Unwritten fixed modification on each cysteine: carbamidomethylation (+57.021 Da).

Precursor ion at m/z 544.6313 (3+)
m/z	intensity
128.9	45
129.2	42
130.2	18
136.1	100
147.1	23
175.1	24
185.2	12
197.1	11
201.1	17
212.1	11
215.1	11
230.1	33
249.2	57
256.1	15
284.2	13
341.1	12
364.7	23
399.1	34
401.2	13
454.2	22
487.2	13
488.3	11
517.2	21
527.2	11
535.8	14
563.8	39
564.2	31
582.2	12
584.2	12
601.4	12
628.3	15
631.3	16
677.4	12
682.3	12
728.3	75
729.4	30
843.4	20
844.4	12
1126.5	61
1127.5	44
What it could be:
- YITKPWDPNELKK: 99%
Modified residues: none | Elemental formula: C77H118N18O21 | Monoisotopic mass: 1630.8719 Da | Precursor mass error: +0.1 ppm | Explained intensity: 53% | Bonds covered: 7 of 12 | Source protein: Putative GAF sensor protein (Tery_3971, Q10XM8) | Location: 122-134 | Organism: Trichodesmium erythraeum | Residues whose order the peaks leave open: Y1-T3, P5-W6, E10-K12
Ion assignments: immonium Y at 136.1, y(6) at 728.3, y(9) at 1126.5, a(2) at 249.2, y(9) iso1 at 1127.5, y(9)^2 at 563.8, y(6) iso1 at 729.4, y(6)^2 at 364.7, y(1) at 147.1, y(4) at 517.2, y(7) at 843.4, y(5) at 631.3, y(10)^2 at 628.3, y(7) iso1 at 844.4

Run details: Sample: Trichodesmium erythraeum IMS101. Experimental condition: strain: IMS101. Digestion: trypsin. MS/MS acquired on Orbitrap Fusion. Low-resolution MS/MS; allow 0.5 m/z on fragment masses.